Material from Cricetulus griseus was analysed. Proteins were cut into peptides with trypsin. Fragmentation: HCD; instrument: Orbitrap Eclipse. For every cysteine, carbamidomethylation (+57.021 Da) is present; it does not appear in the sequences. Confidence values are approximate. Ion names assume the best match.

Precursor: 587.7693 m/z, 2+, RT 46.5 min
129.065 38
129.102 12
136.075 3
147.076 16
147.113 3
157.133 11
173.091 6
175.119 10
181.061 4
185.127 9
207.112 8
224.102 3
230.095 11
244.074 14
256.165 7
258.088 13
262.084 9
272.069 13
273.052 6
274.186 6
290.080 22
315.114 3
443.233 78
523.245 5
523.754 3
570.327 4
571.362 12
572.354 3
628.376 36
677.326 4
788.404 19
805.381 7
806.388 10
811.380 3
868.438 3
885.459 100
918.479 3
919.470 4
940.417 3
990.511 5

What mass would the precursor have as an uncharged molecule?
By the relation M = (m/z − 1.00728) × 2, M is 1173.524 Da.

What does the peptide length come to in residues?
10 residues in total.

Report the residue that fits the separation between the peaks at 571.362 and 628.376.
A residue mass of 57.021, that of glycine (G), matches the observed gap of 57.014.

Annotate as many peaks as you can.
y1 +R 175.12, y2 +V 274.19, y5 +PSL 571.36, y6 +G 628.38, y7 +C 788.40, y8 +P 885.46, y8^2 443.23, y9^2 +C 523.25, b2 +EC 290.08, y8-NH3 868.44, b2-H2O 272.07, a2 262.08, internal-CP-CO 230.10, internal-CP 258.09, internal-PCG 315.11

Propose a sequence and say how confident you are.
ECPCGPSLVR
Probability: 99%

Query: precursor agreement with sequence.
m/z calculated: 587.7708. Resulting error: -2.6 ppm.